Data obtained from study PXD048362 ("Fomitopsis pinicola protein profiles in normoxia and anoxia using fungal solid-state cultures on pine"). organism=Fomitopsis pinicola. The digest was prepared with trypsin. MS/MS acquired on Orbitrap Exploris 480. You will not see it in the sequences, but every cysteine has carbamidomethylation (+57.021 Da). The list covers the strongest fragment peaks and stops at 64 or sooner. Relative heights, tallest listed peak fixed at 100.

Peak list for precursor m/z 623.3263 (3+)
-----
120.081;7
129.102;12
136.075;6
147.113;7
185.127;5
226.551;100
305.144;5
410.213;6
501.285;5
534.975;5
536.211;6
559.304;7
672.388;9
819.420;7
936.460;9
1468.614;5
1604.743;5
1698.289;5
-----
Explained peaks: 129.10 y1-H2O; 136.08 imm. Y; 147.11 y1; 410.21 b7²⁺; 559.30 b5; 672.39 b6; 819.42 b7; 936.46 y8
Suggested sequence: ARPAYLM[+15.9949]LPTDLAYEK, probable, 90%
Modified residues: oxidation on M7
Chemical formula: C85H134N20O25S
Calculated mass: 1866.9550 Da
Error: +1.1 ppm
Intensity explained: 30%
Bonds covered: 5 of 15
Neutral mass: 1866.957 Da